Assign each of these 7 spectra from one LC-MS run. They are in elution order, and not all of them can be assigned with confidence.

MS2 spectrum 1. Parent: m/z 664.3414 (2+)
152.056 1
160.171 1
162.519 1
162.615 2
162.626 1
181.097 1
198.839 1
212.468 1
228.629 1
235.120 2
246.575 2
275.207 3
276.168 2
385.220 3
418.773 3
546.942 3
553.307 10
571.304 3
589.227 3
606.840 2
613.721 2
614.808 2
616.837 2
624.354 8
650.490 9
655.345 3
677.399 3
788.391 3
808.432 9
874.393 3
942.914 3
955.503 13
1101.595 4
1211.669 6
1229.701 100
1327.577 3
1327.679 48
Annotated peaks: y2 = 275.207, y6 = 677.399, b3 = 385.220, b5-H3PO4 = 553.307, b8-H3PO4 = 808.432, b9-H3PO4 = 955.503, prec-H2O^2 = 655.345, prec = 1327.679
Proposed peptides:
1. RIDVS(+79.97)PSAFKK | 90%
Precursor error: -1.1 ppm
Bonds covered: 3 of 10
Order taken from the database: R1-D3, V4-S5, P6-F9

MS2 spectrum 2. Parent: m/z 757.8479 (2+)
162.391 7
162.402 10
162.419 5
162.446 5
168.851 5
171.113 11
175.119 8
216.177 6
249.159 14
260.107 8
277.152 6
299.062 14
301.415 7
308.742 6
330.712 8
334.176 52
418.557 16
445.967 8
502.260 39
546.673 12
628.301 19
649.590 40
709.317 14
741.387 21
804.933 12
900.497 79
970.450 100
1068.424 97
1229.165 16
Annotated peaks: y1 = 175.119, y4 = 502.260, y10 = 1068.424, b2 = 171.113, b3 = 334.176, y6-H3PO4 = 628.301, y7-H3PO4 = 741.387, y10-H3PO4 = 970.450, int. YL-CO = 249.159, int. YL = 277.152
Proposed peptides:
1. AVYLGGDIGS(+79.97)PTER | 99%
Precursor error: -0.1 ppm
Bonds covered: 5 of 13
Order taken from the database: A1-V2, G5-S10, P11-E13

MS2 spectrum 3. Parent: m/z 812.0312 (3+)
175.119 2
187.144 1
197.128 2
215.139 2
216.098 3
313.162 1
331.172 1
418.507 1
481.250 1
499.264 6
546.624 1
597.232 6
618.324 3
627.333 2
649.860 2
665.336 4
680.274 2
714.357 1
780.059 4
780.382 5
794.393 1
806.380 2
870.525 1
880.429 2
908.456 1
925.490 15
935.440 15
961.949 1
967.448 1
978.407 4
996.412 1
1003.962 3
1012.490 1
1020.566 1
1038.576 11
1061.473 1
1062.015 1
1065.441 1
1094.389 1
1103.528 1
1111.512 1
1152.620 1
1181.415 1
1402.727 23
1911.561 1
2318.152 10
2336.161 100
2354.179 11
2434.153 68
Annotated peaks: y1 = 175.119, y5 = 597.232, y10 = 1094.389, y11 = 1181.415, b7 = 665.336, b9 = 925.490, b10 = 1038.576, b11 = 1152.620, b12^2 = 627.333, y3-H3PO4 = 331.172, y5-H3PO4 = 499.264, y6-H3PO4 = 680.274, y10-H3PO4 = 996.412, b8-H2O = 794.393, b9-NH3 = 908.456, b10-H2O = 1020.566, b12-H2O^2 = 618.324
Proposed peptides:
1. VAAHTANFLLNTSGGTTT(+79.97)PASS(+79.97)R | 40%
2. VAAHTANFLLNTSGGTTT(+79.97)PAS(+79.97)SR | 40%
3. something else | 20%

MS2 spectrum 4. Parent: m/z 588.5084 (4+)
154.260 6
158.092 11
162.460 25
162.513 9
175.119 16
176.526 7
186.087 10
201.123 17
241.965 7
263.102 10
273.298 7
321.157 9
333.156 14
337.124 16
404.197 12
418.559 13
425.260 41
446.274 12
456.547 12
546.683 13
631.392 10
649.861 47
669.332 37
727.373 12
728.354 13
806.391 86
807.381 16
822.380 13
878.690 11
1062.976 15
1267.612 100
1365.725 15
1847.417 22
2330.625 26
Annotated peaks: y1 = 175.119, y3 = 425.260, y5 = 669.332, y6 = 806.391, y11 = 1267.612, b2 = 186.087, b3 = 333.156, b4 = 404.197, a2 = 158.092, int. FD = 263.102
Proposed peptides:
1. NAFAC(+57.02)FDEEGSGFIHEDHLR | 90%
Precursor error: -1.2 ppm
Bonds covered: 8 of 19
Order taken from the database: N1-A2, C5-E9, G10-I14, E16-D17, H18-L19

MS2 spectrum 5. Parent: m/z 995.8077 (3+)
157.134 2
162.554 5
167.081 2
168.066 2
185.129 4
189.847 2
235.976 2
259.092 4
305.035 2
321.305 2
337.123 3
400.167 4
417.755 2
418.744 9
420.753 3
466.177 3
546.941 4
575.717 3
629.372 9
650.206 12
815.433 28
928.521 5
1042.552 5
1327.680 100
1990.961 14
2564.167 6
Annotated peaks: y6 = 629.372, y8 = 815.433, y9 = 928.521, y10 = 1042.552, y13 = 1327.680, b2 = 185.129, a2 = 157.134, int. EE = 259.092, int. PGMN = 400.167
Proposed peptides:
1. ALEEALNLHS(+79.97)PSSTQPGMNLGEGVANLR | 40%
2. ALEEALNLHSPSS(+79.97)TQPGMNLGEGVANLR | 10%
3. ALEEALNLHSPS(+79.97)STQPGMNLGEGVANLR | 10%
4. something else | 40%

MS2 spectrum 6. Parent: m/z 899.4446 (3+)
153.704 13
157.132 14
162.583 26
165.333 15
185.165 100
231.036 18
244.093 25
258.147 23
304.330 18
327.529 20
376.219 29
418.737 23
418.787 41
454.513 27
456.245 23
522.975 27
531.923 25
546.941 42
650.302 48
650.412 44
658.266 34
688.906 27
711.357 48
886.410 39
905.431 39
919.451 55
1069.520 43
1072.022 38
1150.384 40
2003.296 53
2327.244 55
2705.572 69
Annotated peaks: y3 = 376.219, y6 = 711.357, y8 = 919.451, y16^2 = 905.431, b4 = 456.245, y2-NH3 = 258.147, a2 = 185.165
Proposed peptides:
1. VIQDNFGIEEALM(+15.99)TTVHAYTATQK | 60%
2. something else | 40%

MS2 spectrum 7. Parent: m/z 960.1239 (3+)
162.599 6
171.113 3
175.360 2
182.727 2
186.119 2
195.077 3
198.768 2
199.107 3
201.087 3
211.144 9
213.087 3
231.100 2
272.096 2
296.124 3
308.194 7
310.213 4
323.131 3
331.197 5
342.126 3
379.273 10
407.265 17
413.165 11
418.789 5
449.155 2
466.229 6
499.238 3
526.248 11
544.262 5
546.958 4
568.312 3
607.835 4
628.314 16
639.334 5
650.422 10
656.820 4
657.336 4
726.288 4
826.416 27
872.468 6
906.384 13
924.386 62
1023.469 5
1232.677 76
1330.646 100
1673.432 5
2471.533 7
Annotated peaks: y3 = 331.197, y6 = 726.288, y8 = 924.386, y9 = 1023.469, y12 = 1330.646, b2 = 231.100, b5 = 544.262, b6 = 657.336, y6-H3PO4 = 628.314, y8-H3PO4 = 826.416, y8-H2O = 906.384, y11-H3PO4^2 = 568.312, y12-H3PO4 = 1232.677, y12-H2O^2 = 656.820, b2-H2O = 213.087, b3-H2O = 342.126, b4-H2O = 413.165, b5-H2O = 526.248, b6-H2O = 639.334, int. IG = 171.113, int. PT = 199.107, int. EA = 201.087, int. PL = 211.144, int. PPL = 308.194, int. PLV = 310.213, int. PPLV = 407.265
Proposed peptides:
1. ETEALLQSIGIS(+79.97)PEPPLVPTPMS(+79.97)PSK | 60%
2. ETEALLQS(+79.97)IGISPEPPLVPTPMS(+79.97)PSK | 30%

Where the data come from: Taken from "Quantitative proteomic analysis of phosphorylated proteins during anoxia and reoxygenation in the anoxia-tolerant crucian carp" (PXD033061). The sample derives from Carassius carassius. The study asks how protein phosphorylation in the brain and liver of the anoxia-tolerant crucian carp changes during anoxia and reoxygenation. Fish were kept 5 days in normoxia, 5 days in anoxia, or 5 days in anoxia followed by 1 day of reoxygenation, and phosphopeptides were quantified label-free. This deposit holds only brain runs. Sample details: material: brain; extract: phosphopeptides (TiO2 enrichment). Cleaved with trypsin. Data acquired on Q Exactive.